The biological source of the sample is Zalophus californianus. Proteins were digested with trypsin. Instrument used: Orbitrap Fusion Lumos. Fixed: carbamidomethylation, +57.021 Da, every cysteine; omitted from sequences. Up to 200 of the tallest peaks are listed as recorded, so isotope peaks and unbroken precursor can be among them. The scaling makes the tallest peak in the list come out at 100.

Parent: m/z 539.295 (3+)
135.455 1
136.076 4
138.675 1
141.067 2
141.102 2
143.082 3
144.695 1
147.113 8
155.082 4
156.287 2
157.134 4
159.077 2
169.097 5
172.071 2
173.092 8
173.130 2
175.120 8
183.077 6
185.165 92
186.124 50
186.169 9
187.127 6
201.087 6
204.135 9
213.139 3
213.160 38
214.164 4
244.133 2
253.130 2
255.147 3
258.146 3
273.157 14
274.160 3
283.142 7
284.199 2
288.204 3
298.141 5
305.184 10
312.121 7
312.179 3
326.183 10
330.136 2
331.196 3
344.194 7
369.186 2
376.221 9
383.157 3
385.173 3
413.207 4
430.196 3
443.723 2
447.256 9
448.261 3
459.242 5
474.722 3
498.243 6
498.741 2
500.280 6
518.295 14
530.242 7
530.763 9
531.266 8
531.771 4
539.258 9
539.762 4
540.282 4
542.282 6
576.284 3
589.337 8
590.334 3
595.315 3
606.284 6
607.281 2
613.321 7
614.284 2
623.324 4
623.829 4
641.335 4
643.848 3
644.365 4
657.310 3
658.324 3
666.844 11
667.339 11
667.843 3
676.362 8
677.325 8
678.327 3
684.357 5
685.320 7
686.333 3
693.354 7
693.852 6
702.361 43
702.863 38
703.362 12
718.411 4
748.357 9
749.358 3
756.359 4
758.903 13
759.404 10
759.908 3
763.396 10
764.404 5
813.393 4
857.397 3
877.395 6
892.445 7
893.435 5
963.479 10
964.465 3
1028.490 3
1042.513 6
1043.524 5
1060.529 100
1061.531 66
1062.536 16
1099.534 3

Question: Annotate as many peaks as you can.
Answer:
  147.113 y1 +K
  204.135 y2 +G
  305.184 y3 +T
  376.221 y4 +A
  447.256 y5 +A
  518.295 y6 +A
  589.337 y7 +A
  676.362 y8 +S
  763.396 y9 +S
  892.445 y10 +E
  963.479 y11 +A
  1060.529 y12 +P
  530.763 y12++
  623.324 y14++ +GK
  666.844 y15++ +S
  702.361 y16++ +A
  758.903 y17++ +L
  213.160 b2 +VL
  284.199 b3 +A
  186.124 y2-H2O
  500.280 y6-H2O
  1042.513 y12-H2O
  658.324 y15-NH3++
  693.354 y16-H2O++
  185.165 a2
  141.067 int AS-H2O
  141.102 int PA-CO
  143.082 int AA
  155.082 int AT-H2O
  159.077 int AS
  169.097 int PA
  173.092 int AT
  183.077 int AE-H2O
  201.087 int AE
  255.147 int SGK-H2O
  273.157 int SGK
  298.141 int PAE
  344.194 int ASGK
  385.173 int PAES
  186.169 a2 13C
  187.127 y2-H2O 13C
  214.164 b2 13C
  274.160 int SGK 13C
  448.261 y5 13C
  531.266 y12++ 13C
  531.771 y12++ 13C2
  623.829 y14++ 13C
  693.852 y16-H2O++ 13C
  702.863 y16++ 13C
  703.362 y16++ 13C2
  759.404 y17++ 13C
  759.908 y17++ 13C2
  764.404 y9 13C
  1043.524 y12-H2O 13C
  1061.531 y12 13C
  1062.536 y12 13C2

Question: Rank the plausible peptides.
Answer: VLASGKPAESSAAAATGK
Probability: 99%
Alternatives: n/a

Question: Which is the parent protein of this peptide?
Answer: NADH dehydrogenase [ubiquinone] 1 alpha subcomplex subunit 7 (NDUFA7, A0A6J2CF68), residues 75 to 92.

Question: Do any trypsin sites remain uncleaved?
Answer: There are none.

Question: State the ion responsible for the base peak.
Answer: Ion: y12. m/z: 1060.529. Corresponds to the last 12 residues (PAESSAAAATGK), charge 1+.